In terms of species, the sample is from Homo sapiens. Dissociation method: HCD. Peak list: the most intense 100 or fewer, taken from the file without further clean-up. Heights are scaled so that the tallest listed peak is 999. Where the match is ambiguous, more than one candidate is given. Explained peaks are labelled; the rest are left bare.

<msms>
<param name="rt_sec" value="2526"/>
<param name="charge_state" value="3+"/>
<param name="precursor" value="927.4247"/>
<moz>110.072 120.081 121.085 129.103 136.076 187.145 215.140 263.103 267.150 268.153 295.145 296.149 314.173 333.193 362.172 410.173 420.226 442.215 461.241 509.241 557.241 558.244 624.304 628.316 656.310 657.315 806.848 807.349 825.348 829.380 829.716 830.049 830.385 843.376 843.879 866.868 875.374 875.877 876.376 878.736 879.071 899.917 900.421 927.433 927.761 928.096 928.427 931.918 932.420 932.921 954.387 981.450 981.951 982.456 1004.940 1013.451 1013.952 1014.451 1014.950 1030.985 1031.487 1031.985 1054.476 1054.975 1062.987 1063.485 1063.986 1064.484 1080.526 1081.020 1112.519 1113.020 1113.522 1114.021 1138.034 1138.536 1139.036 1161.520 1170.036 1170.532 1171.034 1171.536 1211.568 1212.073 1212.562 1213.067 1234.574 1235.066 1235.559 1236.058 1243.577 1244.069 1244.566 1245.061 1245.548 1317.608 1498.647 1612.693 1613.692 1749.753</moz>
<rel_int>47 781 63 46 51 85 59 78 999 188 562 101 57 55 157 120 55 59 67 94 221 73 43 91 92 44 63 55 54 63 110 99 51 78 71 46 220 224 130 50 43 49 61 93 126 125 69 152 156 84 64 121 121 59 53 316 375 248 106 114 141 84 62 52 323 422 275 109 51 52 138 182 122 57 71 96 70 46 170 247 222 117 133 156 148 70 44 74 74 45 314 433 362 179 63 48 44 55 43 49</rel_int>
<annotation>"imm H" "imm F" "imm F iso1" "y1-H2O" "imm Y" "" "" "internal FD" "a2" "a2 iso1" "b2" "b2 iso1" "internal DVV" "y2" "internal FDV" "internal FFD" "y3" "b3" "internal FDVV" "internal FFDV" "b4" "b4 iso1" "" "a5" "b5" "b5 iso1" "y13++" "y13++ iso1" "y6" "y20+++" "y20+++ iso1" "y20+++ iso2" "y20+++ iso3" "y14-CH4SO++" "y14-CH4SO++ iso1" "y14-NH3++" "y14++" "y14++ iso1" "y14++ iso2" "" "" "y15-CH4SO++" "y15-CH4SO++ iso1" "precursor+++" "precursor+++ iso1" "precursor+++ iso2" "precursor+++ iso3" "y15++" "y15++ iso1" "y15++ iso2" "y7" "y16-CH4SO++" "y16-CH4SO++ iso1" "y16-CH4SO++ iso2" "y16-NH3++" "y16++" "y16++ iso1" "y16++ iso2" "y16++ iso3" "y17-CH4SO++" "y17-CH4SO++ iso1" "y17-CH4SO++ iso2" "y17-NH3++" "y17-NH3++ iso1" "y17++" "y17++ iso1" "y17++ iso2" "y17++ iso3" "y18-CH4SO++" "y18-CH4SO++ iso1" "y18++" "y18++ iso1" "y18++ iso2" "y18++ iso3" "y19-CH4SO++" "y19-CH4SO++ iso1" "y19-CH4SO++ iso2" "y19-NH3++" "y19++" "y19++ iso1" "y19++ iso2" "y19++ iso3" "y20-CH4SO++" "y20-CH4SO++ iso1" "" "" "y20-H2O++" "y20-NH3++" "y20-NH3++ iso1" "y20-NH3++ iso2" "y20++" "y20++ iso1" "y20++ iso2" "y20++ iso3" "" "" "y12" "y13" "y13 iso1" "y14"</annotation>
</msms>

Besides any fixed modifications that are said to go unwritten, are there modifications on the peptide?
Yes, record oxidation on M19.

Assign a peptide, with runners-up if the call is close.
FFFDVVYIHNGTEEKEEEM(+15.99)SWK
Confidence in the match: firm, 99%